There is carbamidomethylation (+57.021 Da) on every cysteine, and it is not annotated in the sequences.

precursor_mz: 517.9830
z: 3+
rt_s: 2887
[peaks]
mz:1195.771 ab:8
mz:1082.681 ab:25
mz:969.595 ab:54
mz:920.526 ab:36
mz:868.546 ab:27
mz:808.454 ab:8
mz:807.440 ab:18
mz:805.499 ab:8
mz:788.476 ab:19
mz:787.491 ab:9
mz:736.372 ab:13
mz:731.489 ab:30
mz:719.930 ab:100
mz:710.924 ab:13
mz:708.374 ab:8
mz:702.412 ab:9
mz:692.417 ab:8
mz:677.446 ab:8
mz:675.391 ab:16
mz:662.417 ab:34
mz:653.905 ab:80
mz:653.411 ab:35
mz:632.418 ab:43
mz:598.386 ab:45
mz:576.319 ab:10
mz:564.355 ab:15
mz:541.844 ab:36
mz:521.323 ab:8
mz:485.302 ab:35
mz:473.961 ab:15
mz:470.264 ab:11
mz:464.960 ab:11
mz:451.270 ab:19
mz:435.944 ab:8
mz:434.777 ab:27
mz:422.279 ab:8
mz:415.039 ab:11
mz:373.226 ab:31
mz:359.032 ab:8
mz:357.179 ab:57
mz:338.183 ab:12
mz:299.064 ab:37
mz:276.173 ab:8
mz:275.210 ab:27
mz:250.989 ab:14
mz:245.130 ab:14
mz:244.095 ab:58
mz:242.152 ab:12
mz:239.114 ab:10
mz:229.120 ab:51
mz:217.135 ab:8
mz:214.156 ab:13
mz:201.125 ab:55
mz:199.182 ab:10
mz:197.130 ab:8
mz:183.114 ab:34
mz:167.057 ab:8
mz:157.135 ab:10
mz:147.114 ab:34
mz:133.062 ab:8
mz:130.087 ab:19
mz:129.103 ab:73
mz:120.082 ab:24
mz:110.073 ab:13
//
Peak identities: 147.114 (y1), 275.210 (y2), 422.279 (y3), 632.418 (y5), 731.489 (y6), 868.546 (y7), 434.777 (y7^2), 969.595 (y8), 485.302 (y8^2), 1082.681 (y9), 541.844 (y9^2), 1195.771 (y10), 598.386 (y10^2), 662.417 (y11^2), 719.930 (y12^2), 229.120 (b2), 357.179 (b3), 470.264 (b4), 920.526 (b8), 129.103 (y1-H2O), 130.087 (y1-NH3), 653.411 (y11-H2O^2), 653.905 (y11-NH3^2), 710.924 (y12-H2O^2), 201.125 (a2), 214.156 (int. QL-CO), 217.135 (int. PF-CO), 239.114 (int. TH), 242.152 (int. QL), 244.095 (int. DQ), 245.130 (int. PF), 276.173 (int. FK), 338.183 (int. THV), 373.226 (int. PFK), 451.270 (int. ITHV), 110.073 (imm H), 120.082 (imm F)
Candidate peptides:
- LDQLITHVLPFKK | 99%
PTMs: none
Matched intensity: 78%
Bond coverage: 11 of 12
From protein: All-trans-retinol dehydrogenase [NAD(+)] ADH7 (ADH7, P40394)
Residues: 354-366
Taxon: Homo sapiens
Neutral mass: 1550.927 Da
Order not fixed by the main ion series: L9-P10

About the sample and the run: Origin (species): Homo sapiens. Dissociation method: HCD.